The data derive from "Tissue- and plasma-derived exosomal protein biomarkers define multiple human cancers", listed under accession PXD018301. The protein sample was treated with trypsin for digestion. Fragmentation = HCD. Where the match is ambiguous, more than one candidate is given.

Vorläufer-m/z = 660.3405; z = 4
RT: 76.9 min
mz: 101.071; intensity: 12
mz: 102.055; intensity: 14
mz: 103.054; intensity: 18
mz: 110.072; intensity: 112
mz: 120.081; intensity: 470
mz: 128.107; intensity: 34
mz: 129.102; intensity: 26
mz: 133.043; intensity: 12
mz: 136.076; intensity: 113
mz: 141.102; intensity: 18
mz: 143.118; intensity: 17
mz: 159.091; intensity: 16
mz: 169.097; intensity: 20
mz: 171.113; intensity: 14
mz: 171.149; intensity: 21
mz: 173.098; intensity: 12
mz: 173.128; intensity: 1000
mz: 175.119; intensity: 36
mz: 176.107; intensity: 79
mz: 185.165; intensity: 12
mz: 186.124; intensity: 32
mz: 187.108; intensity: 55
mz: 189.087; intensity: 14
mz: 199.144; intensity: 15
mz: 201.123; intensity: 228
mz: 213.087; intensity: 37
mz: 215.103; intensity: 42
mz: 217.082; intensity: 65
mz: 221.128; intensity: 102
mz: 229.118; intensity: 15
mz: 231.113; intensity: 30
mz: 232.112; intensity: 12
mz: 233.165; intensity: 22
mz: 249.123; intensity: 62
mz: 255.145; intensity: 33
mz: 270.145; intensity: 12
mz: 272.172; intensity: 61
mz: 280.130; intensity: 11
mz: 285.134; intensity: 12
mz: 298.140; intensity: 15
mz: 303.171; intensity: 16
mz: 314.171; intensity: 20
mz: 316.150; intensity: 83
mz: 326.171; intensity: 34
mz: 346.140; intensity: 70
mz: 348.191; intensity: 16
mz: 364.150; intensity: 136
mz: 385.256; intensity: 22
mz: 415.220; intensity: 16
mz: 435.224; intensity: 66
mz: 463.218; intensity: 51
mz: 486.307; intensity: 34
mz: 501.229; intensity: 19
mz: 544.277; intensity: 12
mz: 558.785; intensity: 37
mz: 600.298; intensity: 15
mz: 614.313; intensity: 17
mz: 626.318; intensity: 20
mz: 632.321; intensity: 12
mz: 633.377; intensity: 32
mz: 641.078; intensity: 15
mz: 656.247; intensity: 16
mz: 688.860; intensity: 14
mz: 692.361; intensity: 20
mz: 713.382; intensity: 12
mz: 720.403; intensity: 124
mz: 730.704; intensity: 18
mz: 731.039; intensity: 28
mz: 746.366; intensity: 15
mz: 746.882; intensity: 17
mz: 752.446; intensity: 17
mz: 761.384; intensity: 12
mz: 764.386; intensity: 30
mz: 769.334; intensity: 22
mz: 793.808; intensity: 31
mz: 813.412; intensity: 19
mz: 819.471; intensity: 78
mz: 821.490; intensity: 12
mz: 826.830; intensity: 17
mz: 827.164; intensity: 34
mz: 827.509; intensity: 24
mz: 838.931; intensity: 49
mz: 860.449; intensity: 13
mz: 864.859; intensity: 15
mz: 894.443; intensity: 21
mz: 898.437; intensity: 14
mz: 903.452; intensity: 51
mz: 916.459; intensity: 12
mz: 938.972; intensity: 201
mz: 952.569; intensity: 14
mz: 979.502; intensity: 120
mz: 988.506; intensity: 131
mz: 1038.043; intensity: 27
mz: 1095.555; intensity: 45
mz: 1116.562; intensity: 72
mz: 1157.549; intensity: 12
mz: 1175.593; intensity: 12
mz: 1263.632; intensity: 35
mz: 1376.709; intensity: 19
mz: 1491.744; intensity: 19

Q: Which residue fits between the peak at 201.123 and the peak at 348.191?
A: The two peaks differ by 147.068; this matches phenylalanine (F), residue mass 147.068.

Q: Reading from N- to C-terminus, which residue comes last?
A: It is arginine (R).

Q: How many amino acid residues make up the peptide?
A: Length: 22 residues.

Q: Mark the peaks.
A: 175.12 y1 +R, 272.17 y2 +P, 385.26 y3 +L, 486.31 y4 +T, 633.38 y5 +F, 720.40 y6 +S, 819.47 y7 +V, 979.50 y8 +C[Carbamidomethyl], 1116.56 y9 +H, 558.79 y9^2, 1263.63 y10 +F, 632.32 y10^2, 1376.71 y11 +L, 688.86 y11^2, 1491.74 y12 +D, 838.93 y13^2 +K[Carbamidomethyl], 903.45 y14^2 +E, 938.97 y15^2 +A, 626.32 y15^3, 988.51 y16^2 +V, 1038.04 y17^2 +V, 692.36 y17^3, 1095.56 y18^2 +D, 730.70 y18^3, 764.39 y19^3 +T, 813.41 y20^3 +F, 201.12 b2 +SL, 348.19 b3 +F, 255.15 y2-17, 894.44 y14-18^2, 173.13 a2, 143.12 int(VA-28), 169.10 int(VS-18), 171.11 int(VA), 171.15 int(VV-28), 187.11 int(VS), 189.09 int(TD-28), 199.14 int(VV), 215.10 int(DV), 217.08 int(TD), 221.13 int(FT-28), 229.12 int(DL), 231.11 int(FT-18), 249.12 int(FT), 285.13 int(FH), 298.14 int(TDV-18), 314.17 int(DVV), 316.15 int(TDV), 346.14 int(FTD-18), 364.15 int(FTD), 415.22 int(TDVV), 435.22 int(VSFT), 463.22 int(FTDV), 501.23 int(AEK[Carbamidomethyl]D), 102.06 Imm-E, 110.07 Imm-H, 120.08 Imm-F, 133.04 Imm-C(cam), 731.04 y18^3 M+1

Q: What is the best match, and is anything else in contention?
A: SLFTDVVAEK[Carbamidomethyl]DLFHC[Carbamidomethyl]VSFTLPR
Confidence: 0.85

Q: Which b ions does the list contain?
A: b2 and b3.

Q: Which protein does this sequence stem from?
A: Alpha-2-macroglobulin (A2M, Q7SIH1, Bos taurus), residues 72 to 93.

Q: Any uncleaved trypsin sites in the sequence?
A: No site was missed.